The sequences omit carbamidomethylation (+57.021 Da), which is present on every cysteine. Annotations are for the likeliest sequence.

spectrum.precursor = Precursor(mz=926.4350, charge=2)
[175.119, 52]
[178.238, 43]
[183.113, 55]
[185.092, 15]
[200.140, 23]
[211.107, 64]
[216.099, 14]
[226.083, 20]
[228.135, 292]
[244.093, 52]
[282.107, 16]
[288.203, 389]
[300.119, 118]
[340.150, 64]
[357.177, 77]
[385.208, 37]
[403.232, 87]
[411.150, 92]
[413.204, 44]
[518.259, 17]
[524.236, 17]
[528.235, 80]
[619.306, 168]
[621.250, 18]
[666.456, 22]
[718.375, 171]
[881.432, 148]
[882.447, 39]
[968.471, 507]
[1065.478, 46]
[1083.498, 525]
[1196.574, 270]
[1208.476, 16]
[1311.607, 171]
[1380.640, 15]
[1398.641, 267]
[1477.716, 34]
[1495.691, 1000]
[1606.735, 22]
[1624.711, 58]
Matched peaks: 175.119: y1 +R; 288.203: y2 +L; 403.232: y3 +D; 518.259: y4 +D; 619.306: y5 +T; 718.375: y6 +V; 881.432: y7 +Y; 968.471: y8 +S; 1083.498: y9 +D; 1196.574: y10 +L; 1311.607: y11 +D; 1398.641: y12 +S; 1495.691: y13 +P; 228.135: b2 +LN; 357.177: b3 +E; 1065.478: y9-H2O; 1380.640: y12-H2O; 1606.735: y14-H2O; 211.107: b2-NH3; 340.150: b3-NH3; 524.236: b5-NH3; 200.140: a2; 185.092: internal-PS; 216.099: internal-NE-CO; 226.083: internal-NE-H2O; 244.093: internal-NE; 282.107: internal-PSD-H2O; 300.119: internal-PSD; 413.204: internal-PSDL; 528.235: internal-PSDLD
Putative peptide: LNEPSDLDSYVTDDLR (almost certain)
Mods: none
Chemical formula: C78H122N20O32
Theoretical neutral mass: 1850.8534 Da
Explained intensity: 92%
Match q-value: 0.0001
Taxon: Trichoplusia ni
Neutral mass: 1850.855 Da

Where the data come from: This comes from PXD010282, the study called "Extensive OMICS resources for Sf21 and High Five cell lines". Organisms in this study: Spodoptera frugiperda and Trichoplusia ni. Conditions of this sample: strain: High Five; material: cells; extract: tryptic peptides, high pH reversed-phase prefractionated; method: MaxQuant Andromeda peak list, HCD FTMS. Proteins were proteolysed with trypsin. Peaks come from MaxQuant's processed lists, in which most multiply charged fragments are given as 1+.